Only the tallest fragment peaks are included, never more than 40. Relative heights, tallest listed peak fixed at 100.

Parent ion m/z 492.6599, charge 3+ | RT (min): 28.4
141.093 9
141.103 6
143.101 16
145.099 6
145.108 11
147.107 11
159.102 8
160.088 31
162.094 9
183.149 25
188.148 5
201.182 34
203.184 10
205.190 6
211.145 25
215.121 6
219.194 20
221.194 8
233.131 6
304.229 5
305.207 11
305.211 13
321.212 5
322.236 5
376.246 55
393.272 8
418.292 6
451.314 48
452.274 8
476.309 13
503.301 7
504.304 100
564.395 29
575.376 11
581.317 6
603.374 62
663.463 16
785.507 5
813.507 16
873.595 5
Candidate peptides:
* [iTRAQ8plex]-AQVPLVIK[iTRAQ8plex]	99%
Modified residues: an iTRAQ 8-plex tag on the N-terminus and an iTRAQ 8-plex tag on K8; Elemental formula: C55[13C]14H122N16[15N]2O16; Calculated monoisotopic mass: 1474.9697 Da; Explained intensity: 54%; Backbone bonds with an ion: 6 of 7; Taxon: Mus musculus; Residues whose order the peaks leave open: P4-L5
Peak labels:
  305.211 whole tag
  376.246 b1
  451.314 y1
  476.309 a2
  504.304 b2
  564.395 y2
  575.376 a3
  603.374 b3
  663.463 y3
  785.507 a5
  813.507 b5
  873.595 y5

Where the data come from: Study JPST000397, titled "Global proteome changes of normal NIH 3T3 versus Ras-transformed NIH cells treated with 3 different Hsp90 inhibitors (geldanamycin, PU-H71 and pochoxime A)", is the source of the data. Organism of origin: Mus musculus. Recorded for this sample: material: cultured fibroblast cells; time: 24 h treatment; medium: DMEM with 10% fetal bovine serum; mixed in run: normal NIH-3T3 and Ras-transformed NIH-3T3 cells treated with vehicle (DMSO), geldanamycin, PU-H71 or pochoxime A. Digestion enzyme: trypsin. Instrument | TripleTOF 5600.